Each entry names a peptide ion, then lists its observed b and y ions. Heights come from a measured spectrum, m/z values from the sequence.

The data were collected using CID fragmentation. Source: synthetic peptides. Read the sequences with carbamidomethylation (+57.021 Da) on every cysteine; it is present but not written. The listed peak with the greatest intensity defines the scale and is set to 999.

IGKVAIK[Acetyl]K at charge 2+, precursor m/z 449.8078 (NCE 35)
(147.11,60) (y1)
(171.11,20) (b2)
(299.21,270) (b3)
(317.22,210) (y2)
(364.76,569) (y6^2+)
(376.76,10) (b7^2+)
(393.27,829) (y7^2+)
(398.28,509) (b4)
(430.30,210) (y3)
(469.31,110) (b5)
(501.34,969) (y4)
(582.40,150) (b6)
(600.41,999) (y5)
(728.50,90) (y6)
(752.50,260) (b7)
(785.52,200) (y7)

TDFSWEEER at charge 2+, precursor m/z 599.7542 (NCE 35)
(175.12,20) (y1)
(217.08,260) (b2)
(304.16,130) (y2)
(364.15,220) (b3)
(433.20,390) (y3)
(451.18,180) (b4)
(491.72,559) (y7^2+)
(549.23,20) (y8^2+)
(562.25,619) (y4)
(637.26,130) (b5)
(748.33,789) (y5)
(766.30,90) (b6)
(835.36,899) (y6)
(895.35,60) (b7)
(982.43,999) (y7)
(1024.39,60) (b8)
(1097.45,20) (y8)

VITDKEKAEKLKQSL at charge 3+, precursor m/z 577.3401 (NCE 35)
(213.16,30) (b2)
(429.23,10) (b4)
(458.78,40) (y8^2+)
(475.29,20) (y4)
(522.82,50) (y9^2+)
(557.33,20) (b5)
(587.35,20) (y10^2+)
(588.37,20) (y5)
(628.37,20) (b11^2+)
(651.39,70) (y11^2+)
(686.37,50) (b6)
(692.41,30) (b12^2+)
(708.91,80) (y12^2+)
(716.47,40) (y6)
(756.44,20) (b13^2+)
(759.43,999) (y13^2+)
(799.96,30) (b14^2+)
(814.47,10) (b7)
(815.97,40) (y14^2+)
(845.51,10) (y7)
(916.55,20) (y8)

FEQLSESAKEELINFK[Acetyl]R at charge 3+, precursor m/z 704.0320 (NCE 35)
(277.12,70) (b2)
(303.67,10) (y4^2+)
(345.22,140) (y2)
(360.21,70) (y5^2+)
(405.18,120) (b3)
(416.76,40) (y6^2+)
(481.28,40) (y7^2+)
(492.29,350) (y3)
(518.26,140) (b4)
(545.80,50) (y8^2+)
(575.27,120) (b10^2+)
(605.29,130) (b5)
(606.34,999) (y4)
(609.85,60) (y9^2+)
(639.80,310) (b11^2+)
(645.36,100) (y10^2+)
(688.88,320) (y11^2+)
(696.34,220) (b12^2+)
(719.42,420) (y5)
(734.34,80) (b6)
(753.40,599) (y12^2+)
(796.92,400) (y13^2+)
(809.90,260) (b14^2+)
(821.37,80) (b7)
(832.50,150) (y6)
(853.46,300) (y14^2+)
(883.44,250) (b15^2+)
(892.40,110) (b8)
(917.49,500) (y15^2+)
(961.55,60) (y7)
(968.49,160) (b16^2+)
(982.01,80) (y16^2+)
(1020.50,30) (b9)
(1090.59,30) (y8)
(1149.54,40) (b10)
(1218.68,40) (y9)
(1278.58,100) (b11)
(1376.75,20) (y11)
(1391.67,90) (b12)

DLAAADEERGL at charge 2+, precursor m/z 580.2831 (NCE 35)
(189.12,59) (y2)
(229.12,376) (b2)
(300.16,435) (b3)
(345.22,176) (y3)
(359.67,82) (y6^2+)
(371.19,423) (b4)
(395.19,35) (y7^2+)
(430.71,59) (y8^2+)
(442.23,423) (b5)
(466.23,423) (y9^2+)
(474.27,235) (y4)
(486.23,176) (b9^2+)
(514.74,999) (b10^2+)
(522.77,71) (y10^2+)
(557.26,482) (b6)
(603.31,176) (y5)
(686.30,118) (b7)
(718.34,870) (y6)
(789.37,881) (y7)
(815.34,106) (b8)
(860.41,623) (y8)
(931.45,494) (y9)
(971.44,247) (b9)
(1028.46,153) (b10)

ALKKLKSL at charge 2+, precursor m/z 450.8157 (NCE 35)
(132.10,20) (y1)
(185.13,130) (b2)
(219.13,290) (y2)
(294.71,10) (y5^2+)
(313.22,50) (b3)
(341.75,929) (b6^2+)
(347.23,160) (y3)
(358.76,979) (y6^2+)
(385.27,460) (b7^2+)
(415.30,360) (y7^2+)
(441.32,999) (b4)
(460.31,160) (y4)
(554.40,270) (b5)
(588.41,669) (y5)
(682.50,330) (b6)
(716.50,759) (y6)
(769.53,30) (b7)
(829.59,10) (y7)

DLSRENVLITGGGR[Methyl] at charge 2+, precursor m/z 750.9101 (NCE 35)
(246.16,40) (y2)
(303.18,10) (y3)
(316.15,30) (b3)
(344.21,20) (y7^2+)
(360.20,40) (y4)
(407.71,10) (b7^2+)
(461.25,60) (y5)
(464.25,20) (b8^2+)
(472.25,20) (b4)
(571.31,30) (b10^2+)
(574.33,120) (y6)
(593.34,30) (y11^2+)
(601.29,50) (b5)
(636.85,90) (y12^2+)
(656.85,40) (b13^2+)
(687.41,200) (y7)
(693.40,999) (y13^2+)
(715.34,50) (b6)
(786.48,30) (y8)
(814.41,50) (b7)
(900.53,100) (y9)
(927.49,70) (b8)
(1029.57,60) (y10)
(1040.57,100) (b9)
(1141.62,30) (b10)
(1198.64,50) (b11)
(1255.66,50) (b12)
(1272.70,10) (y12)
(1312.69,30) (b13)

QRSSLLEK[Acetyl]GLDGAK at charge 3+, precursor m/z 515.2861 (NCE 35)
(147.11,10) (y1)
(218.15,20) (y2)
(275.17,90) (y3)
(285.17,20) (b2)
(286.66,30) (b5^2+)
(343.20,140) (b6^2+)
(365.71,160) (y7^2+)
(372.20,20) (b3)
(390.20,160) (y4)
(407.72,200) (b7^2+)
(430.23,250) (y8^2+)
(459.23,40) (b4)
(486.77,280) (y9^2+)
(492.78,999) (b8^2+)
(503.28,390) (y5)
(543.31,30) (y10^2+)
(560.30,869) (y6)
(572.32,290) (b5)
(577.83,140) (b10^2+)
(586.83,20) (y11^2+)
(630.35,40) (y12^2+)
(635.34,190) (b11^2+)
(663.85,50) (b12^2+)
(685.40,240) (b6)
(699.37,440) (b13^2+)
(708.40,40) (y13^2+)
(730.41,270) (y7)
(814.44,90) (b7)
(859.45,210) (y8)
(972.54,20) (y9)

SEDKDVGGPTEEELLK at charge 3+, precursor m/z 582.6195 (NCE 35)
(217.08,150) (b2)
(260.20,50) (y2)
(332.11,30) (b3)
(366.16,20) (b7^2+)
(373.28,40) (y3)
(380.71,80) (y6^2+)
(394.67,60) (b8^2+)
(443.20,30) (b9^2+)
(460.20,20) (b4)
(479.76,709) (y8^2+)
(493.72,150) (b10^2+)
(502.32,50) (y4)
(508.27,260) (y9^2+)
(536.78,200) (y10^2+)
(558.25,120) (b11^2+)
(575.23,60) (b5)
(622.77,40) (b12^2+)
(631.37,220) (y5)
(643.83,10) (y12^2+)
(674.30,220) (b6)
(687.29,30) (b13^2+)
(707.87,50) (y13^2+)
(731.32,260) (b7)
(743.83,50) (b14^2+)
(760.41,260) (y6)
(765.39,999) (y14^2+)
(788.34,549) (b8)
(800.37,100) (b15^2+)
(829.91,30) (y15^2+)
(861.46,150) (y7)
(958.51,70) (y8)
(986.44,10) (b10)
(1015.53,20) (y9)
(1072.55,20) (y10)

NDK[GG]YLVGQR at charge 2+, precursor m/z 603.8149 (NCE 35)
(175.12,70) (y1)
(230.08,30) (b2)
(286.68,10) (y5^2+)
(303.18,60) (y2)
(318.14,10) (b4^2+)
(360.20,999) (y3)
(368.21,40) (y6^2+)
(424.22,20) (b6^2+)
(452.73,10) (b7^2+)
(459.27,579) (y4)
(472.22,290) (b3)
(489.28,390) (y7^2+)
(516.76,20) (b8^2+)
(546.79,689) (y8^2+)
(572.35,569) (y5)
(635.28,190) (b4)
(735.41,609) (y6)
(748.36,280) (b5)
(847.43,549) (b6)
(904.45,30) (b7)
(977.55,60) (y7)
(1032.51,130) (b8)

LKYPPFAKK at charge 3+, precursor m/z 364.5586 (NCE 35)
(147.11,53) (y1)
(173.63,21) (y3^2+)
(242.19,189) (b2)
(247.16,11) (y4^2+)
(251.65,105) (b4^2+)
(275.21,21) (y2)
(295.69,53) (y5^2+)
(300.18,95) (b5^2+)
(344.21,284) (y6^2+)
(346.24,368) (y3)
(373.72,21) (b6^2+)
(405.25,84) (b3)
(425.74,999) (y7^2+)
(473.28,53) (b8^2+)
(489.79,284) (y8^2+)
(493.31,189) (y4)
(502.30,137) (b4)
(590.37,242) (y5)
(599.36,21) (b5)
(687.42,32) (y6)